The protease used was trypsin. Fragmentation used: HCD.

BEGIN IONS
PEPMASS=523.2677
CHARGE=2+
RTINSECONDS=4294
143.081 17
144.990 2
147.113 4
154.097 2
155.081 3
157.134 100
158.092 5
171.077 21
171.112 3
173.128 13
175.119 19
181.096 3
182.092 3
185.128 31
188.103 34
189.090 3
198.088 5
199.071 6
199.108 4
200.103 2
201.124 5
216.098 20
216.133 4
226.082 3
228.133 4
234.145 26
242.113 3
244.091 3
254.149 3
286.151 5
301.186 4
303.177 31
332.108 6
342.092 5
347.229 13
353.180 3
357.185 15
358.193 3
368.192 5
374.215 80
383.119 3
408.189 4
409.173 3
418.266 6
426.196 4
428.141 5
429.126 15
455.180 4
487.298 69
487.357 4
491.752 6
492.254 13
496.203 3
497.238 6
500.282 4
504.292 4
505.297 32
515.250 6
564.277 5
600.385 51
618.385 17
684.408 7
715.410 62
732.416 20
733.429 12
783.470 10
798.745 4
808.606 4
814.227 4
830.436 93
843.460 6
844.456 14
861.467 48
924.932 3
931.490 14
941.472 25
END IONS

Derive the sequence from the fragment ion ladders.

Precursor m/z 523.2677 at 2+ works out to 1044.521 Da neutral mass.

y ladder as read from the C-terminus, with water plus a proton (19.018) as the base:
y1 175.119: +156.101 = R
y ion 303.177: +128.058 = a gap that fits Q, or A + G (order open)
y ion 374.215: +71.038 = A
y ion 487.298: +113.083 = L/I
y ion 600.385: +113.087 = L/I
y ion 715.410: +115.025 = D
y ion 830.436: +115.026 = D
y ion 931.490: +101.054 = T
The last y ion falls 114.04 short of MH+, which corresponds to N

So far the sequence reads NTDDLLA(128.058 Da)R, with masses in place of the unread parts. L stands for leucine or isoleucine, which have the same mass.

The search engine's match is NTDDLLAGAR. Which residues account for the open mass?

GA weighs 128.059, for the gap of 128.058.
The whole peptide comes to 1044.520 Da, against 1044.521 measured.

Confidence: confident, 99%
Annotated peaks:
  175.119 y1
  303.177 y3
  374.215 y4
  487.298 y5
  600.385 y6
  715.410 y7
  830.436 y8
  931.490 y9
  216.098 b2
  158.092 y1-NH3
  286.151 y3-NH3
  357.185 y4-NH3
  198.088 b2-H2O
  199.071 b2-NH3
  428.141 b4-H2O
  429.126 b4-NH3
  188.103 a2
  200.103 int. AGA
  332.108 int. TDD
Another precursor seems to contribute: AIENLSAISK, charge 2, m/z 523.30; its peaks: y1 147.113, b2 185.128, y2 234.145, y3 347.229, y4 418.266, y5 505.297, y6 618.385, y8 861.467